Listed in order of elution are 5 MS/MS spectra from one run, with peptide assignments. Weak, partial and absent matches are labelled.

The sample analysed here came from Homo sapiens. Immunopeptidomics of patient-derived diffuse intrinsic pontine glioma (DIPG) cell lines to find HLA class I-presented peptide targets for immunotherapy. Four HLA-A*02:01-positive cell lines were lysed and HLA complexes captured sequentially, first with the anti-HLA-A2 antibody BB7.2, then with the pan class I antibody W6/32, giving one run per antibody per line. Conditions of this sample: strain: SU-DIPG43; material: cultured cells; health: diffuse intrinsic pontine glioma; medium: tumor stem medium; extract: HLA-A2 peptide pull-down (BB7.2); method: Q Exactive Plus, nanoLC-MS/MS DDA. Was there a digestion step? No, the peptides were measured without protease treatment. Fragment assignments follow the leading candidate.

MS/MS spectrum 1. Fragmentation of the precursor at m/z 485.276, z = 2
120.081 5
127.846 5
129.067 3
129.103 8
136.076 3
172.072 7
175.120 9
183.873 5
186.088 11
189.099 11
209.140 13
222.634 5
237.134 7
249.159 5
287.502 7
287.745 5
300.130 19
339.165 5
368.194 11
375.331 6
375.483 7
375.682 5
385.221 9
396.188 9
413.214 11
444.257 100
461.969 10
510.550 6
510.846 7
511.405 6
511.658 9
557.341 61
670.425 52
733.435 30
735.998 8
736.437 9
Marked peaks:
ion	m/z
y1 +R	175.120
y4 +PTA	444.257
y5 +I	557.341
y6 +I	670.425
b3 +GGG	172.072
b4 +Q	300.130
b5 +I	413.214
b5-NH3	396.188
a5	385.221
GQ internal	186.088
Assignment: GGGQIIPTAR
Chance of being right: 95%

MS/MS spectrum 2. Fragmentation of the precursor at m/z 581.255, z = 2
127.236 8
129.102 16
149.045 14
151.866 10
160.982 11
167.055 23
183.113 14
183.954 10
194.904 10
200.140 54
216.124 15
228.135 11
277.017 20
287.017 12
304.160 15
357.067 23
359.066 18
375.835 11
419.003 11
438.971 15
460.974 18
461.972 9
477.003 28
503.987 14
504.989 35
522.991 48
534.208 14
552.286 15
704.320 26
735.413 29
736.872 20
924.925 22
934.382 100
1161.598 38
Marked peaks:
ion	m/z
y2 +ER	304.160
y4 +DD	534.208
y6 +GI	704.320
y8 +DD	934.382
b2 +NL	228.135
a2	200.140
Assignment: NLDDGIDDER
Chance of being right: 75%
Other candidates: none of these (25%)

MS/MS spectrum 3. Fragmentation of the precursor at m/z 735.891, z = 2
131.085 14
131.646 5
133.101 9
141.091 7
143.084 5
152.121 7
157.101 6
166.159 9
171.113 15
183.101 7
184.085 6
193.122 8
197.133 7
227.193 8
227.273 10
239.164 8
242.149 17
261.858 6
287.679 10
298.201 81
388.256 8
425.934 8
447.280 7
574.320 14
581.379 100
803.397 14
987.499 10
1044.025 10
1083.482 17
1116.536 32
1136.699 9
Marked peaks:
ion	m/z
y3 +LQK	388.256
y5 +GE	574.320
y7 +ND	803.397
y9 +AL	987.499
y10 +E	1116.536
b2 +VA	171.113
b3 +A	242.149
Assignment: VAAIEALNDGELQK
Chance of being right: 98%

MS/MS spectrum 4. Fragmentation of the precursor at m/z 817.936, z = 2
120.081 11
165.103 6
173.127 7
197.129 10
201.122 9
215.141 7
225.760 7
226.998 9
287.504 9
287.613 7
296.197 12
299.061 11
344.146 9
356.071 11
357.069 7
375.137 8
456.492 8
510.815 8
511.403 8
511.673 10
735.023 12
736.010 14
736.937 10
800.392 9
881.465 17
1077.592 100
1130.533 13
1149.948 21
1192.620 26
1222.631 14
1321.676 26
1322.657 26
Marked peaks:
ion	m/z
y7	881.465
y9 +PV	1077.592
y10 +D	1192.620
y11 +E	1321.676
b2 +LT	215.141
b2-H2O	197.129
b3-H2O	296.197
TV-CO internal	173.127
TV internal	201.122
VED internal	344.146
Assignment: LTVEDPVTVEYITR
Chance of being right: 90%

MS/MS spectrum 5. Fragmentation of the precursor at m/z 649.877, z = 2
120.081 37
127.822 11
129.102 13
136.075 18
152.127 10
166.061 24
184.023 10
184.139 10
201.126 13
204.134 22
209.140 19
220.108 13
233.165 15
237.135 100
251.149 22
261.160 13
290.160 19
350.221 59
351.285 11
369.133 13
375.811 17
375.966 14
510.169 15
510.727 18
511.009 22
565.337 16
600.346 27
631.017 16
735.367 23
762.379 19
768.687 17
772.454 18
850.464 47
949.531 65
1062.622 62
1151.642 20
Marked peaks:
ion	m/z
y2 +GK	204.134
y5 +IFT	565.337
y8 +GID	850.464
y9 +V	949.531
y10 +L	1062.622
y11^2+ +H	600.346
b2 +VH	237.135
b3 +L	350.221
y1-H2O	129.102
a2	209.140
IF-CO internal	233.165
HL internal	251.149
IF internal	261.160
immonium F	120.081
Assignment: VHLVGIDIFTGK
Chance of being right: 98%